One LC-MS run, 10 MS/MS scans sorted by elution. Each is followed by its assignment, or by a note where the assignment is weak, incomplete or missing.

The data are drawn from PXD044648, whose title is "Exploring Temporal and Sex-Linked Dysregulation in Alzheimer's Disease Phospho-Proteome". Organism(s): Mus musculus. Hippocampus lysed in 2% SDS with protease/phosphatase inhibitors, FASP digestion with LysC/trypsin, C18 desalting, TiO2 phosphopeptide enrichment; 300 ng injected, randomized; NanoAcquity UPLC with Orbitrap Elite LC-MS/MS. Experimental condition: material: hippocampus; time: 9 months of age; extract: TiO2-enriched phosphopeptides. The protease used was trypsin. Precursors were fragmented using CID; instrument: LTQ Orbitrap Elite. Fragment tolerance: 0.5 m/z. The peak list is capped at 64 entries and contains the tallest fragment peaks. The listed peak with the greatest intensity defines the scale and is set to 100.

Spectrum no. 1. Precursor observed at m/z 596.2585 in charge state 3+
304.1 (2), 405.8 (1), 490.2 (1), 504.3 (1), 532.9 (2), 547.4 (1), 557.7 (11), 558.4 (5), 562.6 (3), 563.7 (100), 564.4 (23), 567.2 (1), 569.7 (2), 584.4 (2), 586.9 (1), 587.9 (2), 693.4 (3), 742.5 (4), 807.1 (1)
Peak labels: 562.6 [y11++]; 742.5 [b17++]; 693.4 [b17-H3PO4++]; 563.7 [p-H3PO4+++]
Interpretation: RGPGAAGPGASGS(+79.97)GHGEER (prob. 0.65) or RGPGAAGPGAS(+79.97)GSGHGEER (prob. 0.25)
Localization is not certain.
Observed mass: 1785.754 Da

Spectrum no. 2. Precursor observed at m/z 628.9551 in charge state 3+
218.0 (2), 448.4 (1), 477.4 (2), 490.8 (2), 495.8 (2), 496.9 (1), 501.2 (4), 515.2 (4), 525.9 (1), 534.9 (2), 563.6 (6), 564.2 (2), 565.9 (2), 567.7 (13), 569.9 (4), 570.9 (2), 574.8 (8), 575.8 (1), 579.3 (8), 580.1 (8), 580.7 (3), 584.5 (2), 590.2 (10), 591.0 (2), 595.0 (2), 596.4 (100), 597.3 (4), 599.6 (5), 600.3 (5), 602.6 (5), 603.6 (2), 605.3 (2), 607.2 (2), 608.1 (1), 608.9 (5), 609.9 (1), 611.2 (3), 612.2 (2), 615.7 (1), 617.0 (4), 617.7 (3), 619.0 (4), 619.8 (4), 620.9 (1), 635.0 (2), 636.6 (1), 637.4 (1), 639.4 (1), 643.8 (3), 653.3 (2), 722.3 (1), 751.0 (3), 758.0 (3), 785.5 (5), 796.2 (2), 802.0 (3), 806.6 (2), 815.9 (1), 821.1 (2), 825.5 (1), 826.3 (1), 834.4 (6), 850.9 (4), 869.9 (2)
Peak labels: 751.0 [y14++]; 834.4 [b16++]; 602.6 [y12-H3PO4++]; 802.0 [y16-H3PO4++]; 643.8 [b13-H3PO4++]; 785.5 [b16-H3PO4++]; 567.7 [y11++ or y16+++]; 596.4 [p-H3PO4+++]
Interpretation: SPAEAKS(+79.97)PAAVKS(+79.97)PGEAK (prob. 0.85) or S(+79.97)PAEAKSPAAVKS(+79.97)PGEAK (prob. 0.10)
Localization is not certain.
Calculated monoisotopic mass: 1883.8431 Da
Observed mass: 1883.843 Da

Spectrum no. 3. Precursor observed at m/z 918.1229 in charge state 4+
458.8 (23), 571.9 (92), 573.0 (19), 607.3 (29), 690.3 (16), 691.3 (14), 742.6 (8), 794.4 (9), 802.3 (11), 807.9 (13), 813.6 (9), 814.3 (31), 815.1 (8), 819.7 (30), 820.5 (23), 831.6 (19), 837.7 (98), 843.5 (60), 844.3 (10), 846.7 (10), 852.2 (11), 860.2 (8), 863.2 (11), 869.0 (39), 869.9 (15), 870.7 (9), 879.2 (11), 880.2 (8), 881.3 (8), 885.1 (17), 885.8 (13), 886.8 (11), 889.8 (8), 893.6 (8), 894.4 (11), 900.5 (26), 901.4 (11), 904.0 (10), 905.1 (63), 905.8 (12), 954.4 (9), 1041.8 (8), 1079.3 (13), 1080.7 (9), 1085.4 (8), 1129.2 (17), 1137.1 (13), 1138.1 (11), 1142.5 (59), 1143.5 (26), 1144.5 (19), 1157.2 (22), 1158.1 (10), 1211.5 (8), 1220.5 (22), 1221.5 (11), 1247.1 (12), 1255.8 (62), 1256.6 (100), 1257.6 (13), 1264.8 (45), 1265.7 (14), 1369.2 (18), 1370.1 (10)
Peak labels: 690.3 [y5]; 458.8 [y7++ +PE]; 1142.5 [y9 +PE]; 571.9 [y9++]; 607.3 [y10++ +A]; 1041.8 [y18++]; 1157.2 [y21++ +GSS]; 852.2 [b16++]; 1264.8 [b24++]; 802.3 [y6-NH3]; 881.3 [b7-NH3]; 1255.8 [b24-H2O++]; 819.7 [y6 or b23+++]; 1085.4 [y19++ or b10-H3PO4]; 893.6 [p-H3PO4++++]; 1143.5 [y9 isotope]
Interpretation: QRSDDES(+79.97)PSTSSGSSDADQRDPAAPEPEEQEER (prob. 0.55) or QRS(+79.97)DDESPSTSSGSSDADQRDPAAPEPEEQEER (prob. 0.20)
Localization is not certain.
Observed mass: 3668.462 Da

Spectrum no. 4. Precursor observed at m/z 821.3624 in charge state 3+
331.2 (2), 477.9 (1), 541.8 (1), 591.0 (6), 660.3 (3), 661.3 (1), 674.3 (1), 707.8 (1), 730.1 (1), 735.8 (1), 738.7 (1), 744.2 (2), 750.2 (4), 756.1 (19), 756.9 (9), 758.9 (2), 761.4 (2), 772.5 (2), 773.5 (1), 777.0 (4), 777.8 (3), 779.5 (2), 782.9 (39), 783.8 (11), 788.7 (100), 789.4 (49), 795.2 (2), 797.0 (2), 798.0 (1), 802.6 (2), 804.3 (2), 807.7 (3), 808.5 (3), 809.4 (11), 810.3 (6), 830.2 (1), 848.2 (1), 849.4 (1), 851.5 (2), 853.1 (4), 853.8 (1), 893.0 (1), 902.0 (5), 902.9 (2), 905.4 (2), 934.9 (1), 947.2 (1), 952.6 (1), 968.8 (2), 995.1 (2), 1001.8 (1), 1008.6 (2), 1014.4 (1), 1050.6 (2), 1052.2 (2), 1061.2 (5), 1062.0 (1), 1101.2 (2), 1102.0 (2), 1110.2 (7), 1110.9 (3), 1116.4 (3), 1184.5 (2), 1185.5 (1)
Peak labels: 331.2 [y3 +PSK]; 591.0 [y11++]; 779.5 [y14++ +PLS(+79.97)]; 851.5 [y16++ +SG]; 902.0 [y17++ +T]; 995.1 [y19++ +SV]; 660.3 [b6]; 758.9 [y15-H3PO4++]; 802.6 [y16-H3PO4++]; 853.1 [y17-H3PO4++]; 1061.2 [y21-H3PO4++]; 1184.5 [b12-H3PO4]; 782.9 [b15++ or y22+++]; 788.7 [p-H3PO4+++]; 661.3 [b6 isotope]; 1185.5 [b12-H3PO4 isotope]
Interpretation: DKTESVTSGPLS(+79.97)PEGSPSKS(+79.97)PSK (prob. 0.55) or DKTESVTSGPLS(+79.97)PEGSPS(+79.97)KSPSK (prob. 0.10) or DKTESVTSGPLSPEGS(+79.97)PSKS(+79.97)PSK (prob. 0.10) or DKTESVTSGPLS(+79.97)PEGS(+79.97)PSKSPSK (prob. 0.10)
Localization is not certain.
Observed mass: 2461.065 Da

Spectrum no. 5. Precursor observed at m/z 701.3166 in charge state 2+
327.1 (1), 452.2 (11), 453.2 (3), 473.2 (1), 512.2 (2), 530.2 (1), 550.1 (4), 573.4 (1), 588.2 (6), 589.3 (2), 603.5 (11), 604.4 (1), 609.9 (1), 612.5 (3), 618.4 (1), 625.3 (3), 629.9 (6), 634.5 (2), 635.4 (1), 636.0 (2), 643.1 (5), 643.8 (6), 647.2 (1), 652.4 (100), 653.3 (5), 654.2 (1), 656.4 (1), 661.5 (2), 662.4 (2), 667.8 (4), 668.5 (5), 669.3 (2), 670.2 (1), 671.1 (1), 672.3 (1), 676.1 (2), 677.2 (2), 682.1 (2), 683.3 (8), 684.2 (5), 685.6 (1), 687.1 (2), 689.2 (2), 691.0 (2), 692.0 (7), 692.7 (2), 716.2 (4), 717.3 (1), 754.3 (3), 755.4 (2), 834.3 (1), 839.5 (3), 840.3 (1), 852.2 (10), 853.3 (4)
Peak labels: 588.2 [y5]; 852.2 [y7 +PS(+79.97)]; 550.1 [b4]; 754.3 [y7-H3PO4]; 452.2 [b4-H3PO4]; 716.2 [b6-H3PO4]; 652.4 [p-H3PO4++]; 453.2 [b4-H3PO4 isotope]; 589.3 [y5 isotope]; 717.3 [b6-H3PO4 isotope]; 853.3 [y7 isotope]
Interpretation: LRLS(+79.97)PS(+79.97)PTSQR (prob. 0.60) or LRLS(+79.97)PSPTS(+79.97)QR (prob. 0.20) or LRLS(+79.97)PSPT(+79.97)SQR (prob. 0.05)
Localization is not certain.
Observed mass: 1400.619 Da

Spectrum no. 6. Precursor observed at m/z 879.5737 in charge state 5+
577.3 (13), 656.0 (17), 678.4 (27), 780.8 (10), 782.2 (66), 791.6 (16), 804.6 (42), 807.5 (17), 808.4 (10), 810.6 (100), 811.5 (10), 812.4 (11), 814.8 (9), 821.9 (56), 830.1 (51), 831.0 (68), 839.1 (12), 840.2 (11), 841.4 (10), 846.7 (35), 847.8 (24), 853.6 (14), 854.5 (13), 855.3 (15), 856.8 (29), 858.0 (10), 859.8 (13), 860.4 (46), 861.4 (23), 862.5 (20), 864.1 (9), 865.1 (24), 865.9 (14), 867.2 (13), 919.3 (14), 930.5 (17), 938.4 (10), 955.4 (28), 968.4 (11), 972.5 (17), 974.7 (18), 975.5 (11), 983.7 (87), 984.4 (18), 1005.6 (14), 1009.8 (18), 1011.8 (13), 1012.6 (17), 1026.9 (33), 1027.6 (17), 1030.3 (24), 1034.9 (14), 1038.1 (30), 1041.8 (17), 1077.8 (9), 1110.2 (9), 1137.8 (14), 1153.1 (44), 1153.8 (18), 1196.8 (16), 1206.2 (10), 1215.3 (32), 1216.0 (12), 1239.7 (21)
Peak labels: 577.3 [y6]; 678.4 [y7 +T]; 807.5 [y8 +E]; 938.4 [y9 +M]; 1215.3 [y22++]; 810.6 [y22+++]; 855.3 [b14++]; 983.7 [b16++ +QQ]; 1038.1 [b26+++]; 1153.1 [b29+++ +SEE]; 1137.8 [b19-H3PO4++]; 808.4 [y8 isotope]
Interpretation: MQVDQEEPHTEEQQQQPQT(+79.97)PAENKAESEEMETSQAGSK (prob. 0.75) or MQVDQEEPHTEEQQQQPQTPAENKAES(+79.97)EEMETSQAGSK (prob. 0.10)
Localization is not certain.
Observed mass: 4392.832 Da

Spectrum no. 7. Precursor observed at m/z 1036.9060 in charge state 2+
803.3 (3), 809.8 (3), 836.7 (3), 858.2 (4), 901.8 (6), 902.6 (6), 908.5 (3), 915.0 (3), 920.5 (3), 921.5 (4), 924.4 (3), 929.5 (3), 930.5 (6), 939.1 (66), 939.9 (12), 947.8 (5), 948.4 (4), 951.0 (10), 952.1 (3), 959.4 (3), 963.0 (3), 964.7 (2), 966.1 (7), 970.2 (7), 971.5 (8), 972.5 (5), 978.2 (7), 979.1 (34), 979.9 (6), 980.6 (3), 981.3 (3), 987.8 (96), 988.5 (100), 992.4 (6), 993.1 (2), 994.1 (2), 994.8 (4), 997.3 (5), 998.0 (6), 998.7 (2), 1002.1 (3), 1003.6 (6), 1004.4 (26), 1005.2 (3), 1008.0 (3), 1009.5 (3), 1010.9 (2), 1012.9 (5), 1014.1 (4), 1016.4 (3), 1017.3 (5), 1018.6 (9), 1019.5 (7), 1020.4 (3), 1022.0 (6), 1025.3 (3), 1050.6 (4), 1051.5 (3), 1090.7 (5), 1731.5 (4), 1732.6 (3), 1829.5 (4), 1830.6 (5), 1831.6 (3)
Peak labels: 951.0 [y15++]; 924.4 [b8-H3PO4]; 1004.4 [b8-H2O]; 981.3 [b9-H3PO4]; 1731.5 [b15-H3PO4]; 987.8 [p-H3PO4++]; 1732.6 [b15-H3PO4 isotope]
Interpretation: TASET(+79.97)RS(+79.97)EGSEYEEIPK (prob. 0.35) or TAS(+79.97)ETRS(+79.97)EGSEYEEIPK (prob. 0.25) or TAS(+79.97)ET(+79.97)RSEGSEYEEIPK (prob. 0.20)
Localization is not certain.
Observed mass: 2071.797 Da

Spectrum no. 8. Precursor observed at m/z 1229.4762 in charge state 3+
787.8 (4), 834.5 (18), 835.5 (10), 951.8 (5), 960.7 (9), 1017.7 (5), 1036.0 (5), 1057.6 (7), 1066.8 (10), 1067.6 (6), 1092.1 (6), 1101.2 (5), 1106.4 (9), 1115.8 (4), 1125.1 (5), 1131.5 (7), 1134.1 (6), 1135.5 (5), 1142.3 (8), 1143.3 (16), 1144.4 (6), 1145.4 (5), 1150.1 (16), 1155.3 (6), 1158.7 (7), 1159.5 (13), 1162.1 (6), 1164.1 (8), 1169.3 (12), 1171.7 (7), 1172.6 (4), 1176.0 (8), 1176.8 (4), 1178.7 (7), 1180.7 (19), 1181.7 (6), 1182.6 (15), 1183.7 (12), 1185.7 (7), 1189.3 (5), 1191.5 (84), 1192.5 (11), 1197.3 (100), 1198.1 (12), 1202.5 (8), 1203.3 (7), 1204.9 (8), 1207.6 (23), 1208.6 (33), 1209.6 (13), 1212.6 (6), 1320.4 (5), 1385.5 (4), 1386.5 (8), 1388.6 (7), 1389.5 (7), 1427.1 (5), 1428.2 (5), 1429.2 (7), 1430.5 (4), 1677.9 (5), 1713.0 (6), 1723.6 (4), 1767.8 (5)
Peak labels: 834.5 [y7]; 960.7 [y16++]; 1066.8 [y18++ +PD]; 1385.5 [y24++]; 1429.2 [y25++ +S]; 1767.8 [b17]; 1106.4 [b21++]; 1158.7 [y20-H3PO4++]; 1191.5 [b23-H3PO4++]; 1150.1 [y19++ or b22++]; 1207.6 [y10 or y20++]; 1197.3 [p-H3PO4+++]
Interpretation: GPSSQEDESGGLEDS(+79.97)PDRGAC(+57.02)ST(+79.97)PEM(+15.99)PQFESVK (prob. 0.45) or GPSSQEDESGGLEDS(+79.97)PDRGAC(+57.02)S(+79.97)TPEM(+15.99)PQFESVK (prob. 0.35) or GPSSQEDESGGLEDSPDRGAC(+57.02)S(+79.97)T(+79.97)PEM(+15.99)PQFESVK (prob. 0.05)
Localization is not certain.
Observed mass: 3685.407 Da

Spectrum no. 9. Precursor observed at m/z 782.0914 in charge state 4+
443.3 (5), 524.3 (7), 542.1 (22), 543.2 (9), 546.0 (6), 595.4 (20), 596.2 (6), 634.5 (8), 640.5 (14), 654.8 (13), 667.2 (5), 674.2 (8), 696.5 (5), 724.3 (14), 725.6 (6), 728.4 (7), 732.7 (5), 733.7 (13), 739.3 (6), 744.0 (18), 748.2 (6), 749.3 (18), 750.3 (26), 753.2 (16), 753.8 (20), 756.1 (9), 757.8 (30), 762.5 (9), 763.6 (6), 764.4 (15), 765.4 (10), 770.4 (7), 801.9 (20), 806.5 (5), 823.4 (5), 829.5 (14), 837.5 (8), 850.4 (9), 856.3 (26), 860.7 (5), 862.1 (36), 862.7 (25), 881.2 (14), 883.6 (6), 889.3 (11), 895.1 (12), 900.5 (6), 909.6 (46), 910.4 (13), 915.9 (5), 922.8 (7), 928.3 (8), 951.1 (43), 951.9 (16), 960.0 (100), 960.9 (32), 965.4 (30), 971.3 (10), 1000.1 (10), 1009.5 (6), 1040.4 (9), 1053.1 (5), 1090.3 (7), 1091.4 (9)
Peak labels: 756.1 [y6]; 801.9 [y13++]; 837.5 [y14++ +A]; 881.2 [y15++ +S]; 960.0 [y17++ +TG]; 1009.5 [y18++ +V]; 1053.1 [y19++ +S]; 862.1 [y23+++]; 928.3 [y25+++ +VV]; 971.3 [y26+++ +E]; 443.3 [b4]; 762.5 [b15++]; 1040.4 [b20++]; 850.4 [b17-H2O++]; 909.6 [y16++ or b19-H3PO4++]; 757.8 [p-H3PO4++++]
Interpretation: TLEVVS(+79.97)PSQSVTGSAGHTPYYQS(+79.97)PTDEK (prob. 0.65) or TLEVVS(+79.97)PSQSVTGSAGHTPYYQSPT(+79.97)DEK (prob. 0.10) or TLEVVSPS(+79.97)QSVTGSAGHTPYYQS(+79.97)PTDEK (prob. 0.10)
Localization is not certain.
Observed mass: 3124.336 Da

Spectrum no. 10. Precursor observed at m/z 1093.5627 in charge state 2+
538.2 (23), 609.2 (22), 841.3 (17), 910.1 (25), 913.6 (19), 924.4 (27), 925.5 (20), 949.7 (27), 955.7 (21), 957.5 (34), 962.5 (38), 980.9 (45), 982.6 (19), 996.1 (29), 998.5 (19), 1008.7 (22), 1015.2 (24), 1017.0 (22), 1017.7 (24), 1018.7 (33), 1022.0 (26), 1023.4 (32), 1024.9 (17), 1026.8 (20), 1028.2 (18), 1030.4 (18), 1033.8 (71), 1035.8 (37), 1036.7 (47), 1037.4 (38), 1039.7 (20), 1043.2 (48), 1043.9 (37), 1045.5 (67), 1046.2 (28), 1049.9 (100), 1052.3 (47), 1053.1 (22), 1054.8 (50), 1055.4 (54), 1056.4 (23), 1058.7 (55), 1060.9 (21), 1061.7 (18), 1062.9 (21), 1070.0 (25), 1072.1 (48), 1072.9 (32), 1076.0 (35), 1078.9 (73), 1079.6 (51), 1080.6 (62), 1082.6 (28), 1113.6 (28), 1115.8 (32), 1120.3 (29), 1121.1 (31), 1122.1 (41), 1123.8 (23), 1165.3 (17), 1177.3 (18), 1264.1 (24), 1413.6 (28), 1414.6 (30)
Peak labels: 538.2 [y4]; 609.2 [y5 +A]; 924.4 [y8 +TTI]; 1023.4 [y9 +V]; 1413.6 [y13]; 913.6 [y17++]; 1037.4 [y19++ +C(+57.02)S]; 998.5 [b10-H2O]; 925.5 [y8 isotope]; 1414.6 [y13 isotope]
Interpretation: LC(+57.02)SELGLGGEFVTTIAYSIR (prob. 0.90)
Calculated monoisotopic mass: 2185.1089 Da
Observed mass: 2185.111 Da